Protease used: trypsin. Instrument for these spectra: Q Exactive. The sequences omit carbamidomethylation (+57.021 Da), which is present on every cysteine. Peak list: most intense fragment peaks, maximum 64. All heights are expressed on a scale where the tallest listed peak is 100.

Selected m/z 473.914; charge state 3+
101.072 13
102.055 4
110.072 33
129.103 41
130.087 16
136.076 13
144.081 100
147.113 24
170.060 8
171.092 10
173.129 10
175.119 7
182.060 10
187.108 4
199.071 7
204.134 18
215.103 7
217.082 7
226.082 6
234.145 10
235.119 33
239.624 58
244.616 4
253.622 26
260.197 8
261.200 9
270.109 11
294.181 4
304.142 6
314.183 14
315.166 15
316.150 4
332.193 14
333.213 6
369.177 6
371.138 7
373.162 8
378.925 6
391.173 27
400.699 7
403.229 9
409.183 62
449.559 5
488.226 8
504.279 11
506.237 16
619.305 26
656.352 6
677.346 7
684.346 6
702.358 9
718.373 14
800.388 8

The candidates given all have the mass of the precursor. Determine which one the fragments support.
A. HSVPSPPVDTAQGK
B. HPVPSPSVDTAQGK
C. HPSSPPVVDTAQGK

Choose C, HPSSPPVVDTAQGK.

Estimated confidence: 0.99
Explained peaks:
- Q immonium, 101.072
- H immonium, 110.072
- y1-H2O, 129.103
- y1-NH3, 130.087
- y1, 147.113
- y2-NH3, 187.108
- int DT-H2O, 199.071
- y2, 204.134
- int VD, 215.103
- int DT, 217.082
- b2, 235.119
- b5-H2O++, 244.616
- b5++, 253.622
- int PPV, 294.181
- b3-H2O, 304.142
- y3-H2O, 314.183
- y3-NH3, 315.166
- int VDT, 316.150
- y3, 332.193
- int PSSP, 369.177
- b4-H2O, 391.173
- y4, 403.229
- b4, 409.183
- b5-H2O, 488.226
- y5, 504.279
- b5, 506.237
- y6, 619.305
- b7-H2O, 684.346
- b7, 702.358
- y7, 718.373